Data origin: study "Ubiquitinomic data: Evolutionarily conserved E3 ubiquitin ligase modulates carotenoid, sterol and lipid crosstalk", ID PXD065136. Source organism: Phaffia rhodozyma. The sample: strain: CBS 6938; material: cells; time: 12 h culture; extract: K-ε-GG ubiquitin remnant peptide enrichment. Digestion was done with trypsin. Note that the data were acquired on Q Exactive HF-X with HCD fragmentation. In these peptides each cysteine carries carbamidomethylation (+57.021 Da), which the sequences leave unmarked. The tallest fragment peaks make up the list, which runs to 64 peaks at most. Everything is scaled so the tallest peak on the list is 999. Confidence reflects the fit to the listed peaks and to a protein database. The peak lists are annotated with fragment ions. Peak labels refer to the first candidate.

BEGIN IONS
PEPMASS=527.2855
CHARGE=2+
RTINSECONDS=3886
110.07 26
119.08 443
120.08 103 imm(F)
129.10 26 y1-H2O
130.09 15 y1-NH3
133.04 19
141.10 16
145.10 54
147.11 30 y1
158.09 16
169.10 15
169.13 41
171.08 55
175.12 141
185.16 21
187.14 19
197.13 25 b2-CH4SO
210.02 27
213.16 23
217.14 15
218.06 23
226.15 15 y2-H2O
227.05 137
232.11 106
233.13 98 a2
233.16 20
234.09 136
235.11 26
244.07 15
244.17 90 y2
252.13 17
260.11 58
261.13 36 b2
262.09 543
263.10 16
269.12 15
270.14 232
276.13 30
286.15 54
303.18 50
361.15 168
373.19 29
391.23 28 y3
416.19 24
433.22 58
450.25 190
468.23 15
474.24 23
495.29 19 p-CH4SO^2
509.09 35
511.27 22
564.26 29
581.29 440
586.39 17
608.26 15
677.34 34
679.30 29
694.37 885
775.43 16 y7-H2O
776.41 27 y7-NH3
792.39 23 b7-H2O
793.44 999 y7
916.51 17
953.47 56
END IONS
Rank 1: M(ox)LSTTLFPK
Chance of being right: 0.98
Modifications: oxidation on M1 | Chemical formula: C48H80N10O14S | Calculated mass: 1052.5576 Da | Explained intensity: 26% | Bond coverage: 4 of 8 | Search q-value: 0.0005 | Protein: Cytochrome b-c1 complex subunit 2, mitochondrial (A0A0F7SJD9) | Residues: 118-126 | Species: Phaffia rhodozyma
Looks chimeric with: TCVLMFQR, 2+, precursor 527.76. Ions: y1 175.12, b2 262.09, y2 303.18, b3 361.15, y3 450.25, b4 474.24, y4 581.29, y5 694.37, y7 953.47